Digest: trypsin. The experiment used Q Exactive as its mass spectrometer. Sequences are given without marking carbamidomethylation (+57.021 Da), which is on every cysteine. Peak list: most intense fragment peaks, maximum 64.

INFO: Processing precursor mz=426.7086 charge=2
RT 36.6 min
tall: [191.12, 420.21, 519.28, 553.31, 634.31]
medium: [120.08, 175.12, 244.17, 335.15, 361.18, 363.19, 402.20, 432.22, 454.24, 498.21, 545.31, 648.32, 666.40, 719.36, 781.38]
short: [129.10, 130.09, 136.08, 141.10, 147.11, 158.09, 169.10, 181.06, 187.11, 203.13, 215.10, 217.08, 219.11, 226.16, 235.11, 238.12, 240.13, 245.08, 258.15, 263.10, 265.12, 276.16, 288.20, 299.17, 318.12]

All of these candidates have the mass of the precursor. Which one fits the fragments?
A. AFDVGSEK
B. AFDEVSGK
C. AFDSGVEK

Which one? A, AFDVGSEK.

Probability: 0.99
What each peak is: 634.31 y6 | 519.28 y5 | 420.21 y4 | 191.12 a2 | 781.38 y7 | 120.08 immonium F | 402.20 y4-H2O | 363.19 y3 | 217.08 internal-SE | 219.11 b2 | 129.10 y1-H2O | 276.16 y2 | 147.11 y1 | 263.10 internal-FD | 258.15 y2-H2O | 187.11 internal-DV-CO | 215.10 internal-DV | 130.09 y1-NH3 | 235.11 internal-FD-CO